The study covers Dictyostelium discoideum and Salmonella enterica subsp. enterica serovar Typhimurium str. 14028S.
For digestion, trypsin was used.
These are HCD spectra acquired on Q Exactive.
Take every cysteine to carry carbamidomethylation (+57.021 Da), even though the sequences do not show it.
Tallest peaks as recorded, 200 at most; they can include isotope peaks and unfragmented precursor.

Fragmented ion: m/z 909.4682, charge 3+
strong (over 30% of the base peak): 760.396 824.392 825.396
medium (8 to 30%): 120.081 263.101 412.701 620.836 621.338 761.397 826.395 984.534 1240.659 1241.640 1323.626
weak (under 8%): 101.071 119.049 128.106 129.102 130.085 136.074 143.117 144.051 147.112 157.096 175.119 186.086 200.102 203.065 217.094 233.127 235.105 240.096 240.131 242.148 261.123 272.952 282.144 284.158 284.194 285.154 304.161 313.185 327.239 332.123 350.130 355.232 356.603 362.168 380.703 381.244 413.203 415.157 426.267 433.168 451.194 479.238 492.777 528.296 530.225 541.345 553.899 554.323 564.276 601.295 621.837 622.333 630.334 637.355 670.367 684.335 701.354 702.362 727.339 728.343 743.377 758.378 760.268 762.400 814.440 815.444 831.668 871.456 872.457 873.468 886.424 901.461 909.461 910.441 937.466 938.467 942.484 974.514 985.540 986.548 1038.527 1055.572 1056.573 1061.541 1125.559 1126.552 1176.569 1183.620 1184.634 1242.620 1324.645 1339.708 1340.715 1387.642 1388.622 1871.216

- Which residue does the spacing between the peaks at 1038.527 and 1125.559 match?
  The two peaks differ by 87.032; this matches serine (S), residue mass 87.032.

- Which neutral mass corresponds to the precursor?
  2725.383 Da, found by subtracting 1.00728 from the m/z and multiplying the difference by 3.

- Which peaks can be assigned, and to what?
  imm(Q)	101.071
imm(F)	120.081
int(GV-CO)	129.102
imm(Y)	136.074
a2	143.117
int(GV)	157.096
y1	175.119
int(QG)	186.086
int(AQ)	200.102
int(DS)	203.065
y3-H2O 2+	217.094
int(FD-CO)	235.105
int(GIA)	242.148
int(M(ox)L)	261.123
int(FD)	263.101
b3	284.194
int(QGV)	285.154
y2	304.161
int(LAQ)	313.185
int(FDS-H2O)	332.123
int(FDS)	350.130
b4	355.232
int(VFD)	362.168
y6 2+	412.701
y6 2+ M+1	413.203
b5	426.267
y3	451.194
b6	554.323
y4	564.276
b7-NH3	684.335
b7	701.354
b7 M+1	702.362
y5	727.339
y5 M+1	728.343
y6-CH4SO	760.396
y6-CH4SO M+1	761.397
y6-CH4SO M+2	762.400
b8	814.440
b8 M+1	815.444
y6	824.392
y6 M+1	825.396
y6 M+2	826.395
b9	871.456
b9 M+1	872.457
y7-CH4SO	873.468
p 3+	909.461
y7	937.466
y7 M+1	938.467
y8-CH4SO	974.514
b10	984.534
b10 M+1	985.540
b10 M+2	986.548
y8	1038.527
b11	1055.572
b11 M+1	1056.573
y9	1125.559
b12	1183.620
b12 M+1	1184.634
b13	1240.659
b14	1339.708
b14 M+1	1340.715
y11	1387.642

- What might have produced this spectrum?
  - IGIAAQM(ox)LGLAQGVFDSTIPYLM(ox)ER | 99%

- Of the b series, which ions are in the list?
  b3, b4, b5, b6, b7, b8, b9, b10, b11, b12, b13 and b14.

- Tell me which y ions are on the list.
  y1, y2, y3, y4, y5, y6, y7, y8, y9 and y11.

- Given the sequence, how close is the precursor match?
  theoretical_mz=909.4679; error=+0.3 ppm.

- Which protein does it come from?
  Probable short/branched chain specific acyl-CoA dehydrogenase (acadsb, Q54RR5, Dictyostelium discoideum), residues 274 to 298.